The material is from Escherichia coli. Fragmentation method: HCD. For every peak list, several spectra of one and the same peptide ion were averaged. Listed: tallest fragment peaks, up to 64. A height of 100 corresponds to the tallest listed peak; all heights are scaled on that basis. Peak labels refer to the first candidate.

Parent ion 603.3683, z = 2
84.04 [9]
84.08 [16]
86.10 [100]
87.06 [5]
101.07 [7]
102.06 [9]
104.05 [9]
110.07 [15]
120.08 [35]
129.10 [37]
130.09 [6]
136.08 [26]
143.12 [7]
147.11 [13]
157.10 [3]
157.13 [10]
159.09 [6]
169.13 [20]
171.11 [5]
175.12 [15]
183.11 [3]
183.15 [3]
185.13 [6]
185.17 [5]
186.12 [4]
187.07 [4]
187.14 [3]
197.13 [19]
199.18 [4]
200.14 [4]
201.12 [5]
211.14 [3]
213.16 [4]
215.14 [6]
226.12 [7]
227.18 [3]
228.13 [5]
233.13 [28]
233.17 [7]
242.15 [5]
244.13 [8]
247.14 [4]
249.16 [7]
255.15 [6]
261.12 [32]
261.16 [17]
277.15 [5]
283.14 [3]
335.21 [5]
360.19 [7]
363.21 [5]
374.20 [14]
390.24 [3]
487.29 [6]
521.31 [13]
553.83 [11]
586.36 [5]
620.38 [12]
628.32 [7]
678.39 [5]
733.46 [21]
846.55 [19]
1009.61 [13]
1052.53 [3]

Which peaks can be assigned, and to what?
imm(K-NH3) (84.08), imm(L/I) (86.10), imm(N) (87.06), imm(F) (120.08), y1-H2O (129.10), y1-NH3 (130.09), imm(Y) (136.08), y1 (147.11), a2 (169.13), internal-IV-CO (185.17), b2 (197.13), internal-II-CO (199.18), internal-LN-CO (200.14), internal-IV (213.16), internal-II (227.18), internal-LN (228.13), internal-PY-CO (233.13), y2-NH3 (244.13), internal-VF (247.14), internal-YI-CO (249.16), internal-PY (261.12), y2 (261.16), internal-YI (277.15), b3 (360.19), internal-YII (390.24), internal-PYII (487.29), y4 (521.31), y9 2+ (553.83), b5 (586.36), y5 (620.38), y6 (733.46), y7 (846.55), y8 (1009.61)

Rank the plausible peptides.
VPYIIVFLNK (confidence 0.99)

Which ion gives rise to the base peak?
Peak m/z 86.10 -> imm(L/I): the immonium ion of leucine or isoleucine.